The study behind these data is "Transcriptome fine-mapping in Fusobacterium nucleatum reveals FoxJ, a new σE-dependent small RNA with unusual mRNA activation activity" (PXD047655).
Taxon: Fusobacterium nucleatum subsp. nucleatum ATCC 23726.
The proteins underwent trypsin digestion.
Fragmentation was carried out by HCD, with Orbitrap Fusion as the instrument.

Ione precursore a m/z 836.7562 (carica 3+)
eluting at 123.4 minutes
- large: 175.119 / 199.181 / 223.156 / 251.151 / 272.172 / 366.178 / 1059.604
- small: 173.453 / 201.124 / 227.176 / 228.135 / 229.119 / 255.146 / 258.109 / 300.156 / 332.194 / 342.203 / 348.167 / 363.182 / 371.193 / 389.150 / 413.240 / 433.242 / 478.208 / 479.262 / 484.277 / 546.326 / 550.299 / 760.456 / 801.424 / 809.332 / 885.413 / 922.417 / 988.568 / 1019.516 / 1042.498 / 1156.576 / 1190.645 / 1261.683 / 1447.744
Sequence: HLDIAASLTMEGLHGIIDAYDPR
Match confidence: very likely, 90%
Modifications: none
Formula: C110H174N30O35S
Calculated monoisotopic mass: 2507.2479 Da
Bonds covered: 8 of 22
Observed mass: 2507.247 Da
Assigned peaks:
272.172  y2
251.151  b2
223.156  a2
366.178  b3
175.119  y1
199.181  int(II-CO)
348.167  b3-H2O
342.203  int(LDI)
371.193  int(DIAA)
1019.516  y9
300.156  int(DIA)
201.124  int(SL)
229.119  int(LD)
255.146  y2-NH3
479.262  b4
227.176  int(II)
550.299  b5
1156.576  y10
413.240  int(LDIA)